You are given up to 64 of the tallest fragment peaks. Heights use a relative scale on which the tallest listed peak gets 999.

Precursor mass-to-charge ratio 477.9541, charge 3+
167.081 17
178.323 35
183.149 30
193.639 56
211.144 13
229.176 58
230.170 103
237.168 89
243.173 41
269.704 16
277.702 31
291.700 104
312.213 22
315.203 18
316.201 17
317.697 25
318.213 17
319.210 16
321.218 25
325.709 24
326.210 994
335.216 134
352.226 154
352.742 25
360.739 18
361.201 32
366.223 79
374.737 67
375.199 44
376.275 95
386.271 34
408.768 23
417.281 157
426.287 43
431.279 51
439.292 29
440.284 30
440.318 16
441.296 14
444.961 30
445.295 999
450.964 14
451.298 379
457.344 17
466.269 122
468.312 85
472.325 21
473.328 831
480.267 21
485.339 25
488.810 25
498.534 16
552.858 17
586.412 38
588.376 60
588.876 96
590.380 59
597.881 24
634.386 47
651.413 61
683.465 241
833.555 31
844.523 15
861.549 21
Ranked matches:
* [+229.1629]-RVPS[+79.9663]PLPK[+229.1629], 99%
Molecular formula: C57[13C]8H113N14[15N]2O17P
Share of listed intensity explained: 67%
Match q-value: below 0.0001
Protein's organism: Mus musculus
Precursor neutral mass: 1430.840 Da
Order not fixed by the main ion series: none
Marked peaks: 183.149 internal PL-CO; 193.639 b1(2+); 211.144 internal PL; 230.170 intact tag; 237.168 y2(2+); 243.173 b2(2+); 291.700 b3(2+); 326.210 b4-H3PO4(2+); 374.737 b5-H3PO4(2+); 375.199 b4(2+); 376.275 y1; 386.271 b1; 431.279 b6-H3PO4(2+); 445.295 precursor-H3PO4(3+); 457.344 a2; 468.312 b2-NH3; 473.328 y2; 480.267 b6(2+); 485.339 b2; 586.412 y3; 651.413 b4-H3PO4; 683.465 y4; 861.549 b6-H3PO4

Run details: The sample comes from Mus musculus. Conditions of this sample: strain: C57BL/6J; material: quadriceps muscle; extract: TiO2 phosphopeptide enrichment (acetyl-lysine flow-through); sex: female; mixed groups: young, aged, aged + Corylin, pooled reference. Cleavage enzyme: trypsin. Note that the instrument was Orbitrap Fusion Lumos.